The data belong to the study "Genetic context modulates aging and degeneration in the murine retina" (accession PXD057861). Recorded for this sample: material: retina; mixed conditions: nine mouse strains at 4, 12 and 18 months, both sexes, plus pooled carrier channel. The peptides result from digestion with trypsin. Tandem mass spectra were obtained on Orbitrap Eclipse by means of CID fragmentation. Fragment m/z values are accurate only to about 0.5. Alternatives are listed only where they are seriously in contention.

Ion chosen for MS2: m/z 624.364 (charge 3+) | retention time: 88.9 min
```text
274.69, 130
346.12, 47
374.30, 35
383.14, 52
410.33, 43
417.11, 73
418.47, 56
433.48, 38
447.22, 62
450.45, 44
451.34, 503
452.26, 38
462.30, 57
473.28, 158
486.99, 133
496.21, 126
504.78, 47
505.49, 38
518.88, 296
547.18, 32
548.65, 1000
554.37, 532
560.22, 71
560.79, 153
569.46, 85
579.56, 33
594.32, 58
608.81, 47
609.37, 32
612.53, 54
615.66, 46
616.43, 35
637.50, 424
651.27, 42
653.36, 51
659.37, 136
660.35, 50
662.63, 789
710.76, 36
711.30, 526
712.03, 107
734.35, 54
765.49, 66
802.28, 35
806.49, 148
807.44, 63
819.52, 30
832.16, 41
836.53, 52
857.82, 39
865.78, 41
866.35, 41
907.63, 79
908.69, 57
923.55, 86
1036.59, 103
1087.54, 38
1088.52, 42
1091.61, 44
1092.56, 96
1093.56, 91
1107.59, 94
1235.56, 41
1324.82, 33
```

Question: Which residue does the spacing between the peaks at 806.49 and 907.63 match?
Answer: A difference of 101.14 is observed; it matches threonine (T), residue mass 101.05.

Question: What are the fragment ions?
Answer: 451.34 (y1+ +K[TMTpro]), 548.65 (y2+ +P), 274.69 (y2++), 734.35 (y4+ +DA), 659.37 (b3+ +[TMTpro]-QLL), 806.49 (b4+ +F), 907.63 (b5+ +T), 504.78 (b6++ +T), 569.46 (b7++ +E), 662.63 (b9++ +DA), 711.30 (b10++ +P), 560.79 (b7-H2O++ or b7-NH3++), 452.26 (y1+ iso1), 660.35 (b3+ iso1), 807.44 (b4+ iso1), 908.69 (b5+ iso1)

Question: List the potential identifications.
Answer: [TMTpro]-QLLFTTEDAPK[TMTpro] - almost certain, 98%

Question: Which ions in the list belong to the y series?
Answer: y1, y2 and y4.

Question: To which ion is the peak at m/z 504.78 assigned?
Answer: The signal at m/z 504.78 is annotated b6++: the first 6 residues (QLLFTT), charge 2+.

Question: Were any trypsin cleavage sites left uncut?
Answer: None.

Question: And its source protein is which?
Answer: Sideroflexin-4 (Sfxn4, Q925N1), residues 43 to 53.